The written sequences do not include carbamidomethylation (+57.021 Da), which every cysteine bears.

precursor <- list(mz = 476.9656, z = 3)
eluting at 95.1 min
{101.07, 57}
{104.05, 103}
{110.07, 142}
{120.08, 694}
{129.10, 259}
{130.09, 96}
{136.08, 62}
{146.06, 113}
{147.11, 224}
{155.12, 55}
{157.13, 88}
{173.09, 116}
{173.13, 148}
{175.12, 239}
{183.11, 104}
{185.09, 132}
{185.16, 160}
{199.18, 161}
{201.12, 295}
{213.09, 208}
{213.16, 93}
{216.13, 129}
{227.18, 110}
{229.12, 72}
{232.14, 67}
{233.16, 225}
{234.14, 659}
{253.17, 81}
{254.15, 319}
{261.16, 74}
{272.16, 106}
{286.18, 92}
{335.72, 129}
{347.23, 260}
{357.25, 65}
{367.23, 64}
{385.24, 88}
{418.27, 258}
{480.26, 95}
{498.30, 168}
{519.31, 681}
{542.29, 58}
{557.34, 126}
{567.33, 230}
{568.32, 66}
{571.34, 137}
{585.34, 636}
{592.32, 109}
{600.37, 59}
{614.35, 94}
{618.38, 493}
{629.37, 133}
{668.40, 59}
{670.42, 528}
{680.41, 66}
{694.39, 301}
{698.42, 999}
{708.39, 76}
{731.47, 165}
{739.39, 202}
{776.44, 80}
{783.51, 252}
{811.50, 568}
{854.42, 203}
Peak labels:
- y1-18, 129.10
- y1-17, 130.09
- y1, 147.11
- internal TA, 173.09
- internal LV-28, 185.16
- internal LL-28, 199.18
- y4-17^2, 201.12
- internal LV, 213.16
- y2-18, 216.13
- internal LL, 227.18
- internal VE, 229.12
- y2, 234.14
- b2-17, 253.17
- internal VTA-18, 254.15
- internal VTA, 272.16
- internal TAI, 286.18
- y3, 347.23
- internal LVTA, 385.24
- y4, 418.27
- b4, 498.30
- y5, 519.31
- a5, 557.34
- b5-18, 567.33
- b5, 585.34
- y6-18, 600.37
- y6, 618.38
- a6, 670.42
- b6-18, 680.41
- b6, 698.42
- y7, 731.47
- a7, 783.51
- b7, 811.50
ID: IRVESLLVTAISK (confident)
Formula: C64H117N17O19
From protein: ATP-dependent RNA helicase DHX15 (Dhx15, O35286)
Position in protein: 451-463

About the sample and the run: The biological source of the sample is Mus musculus. Conditions of this sample: genotype: wild type. Cleavage enzyme: trypsin. Ion dissociation was performed by HCD.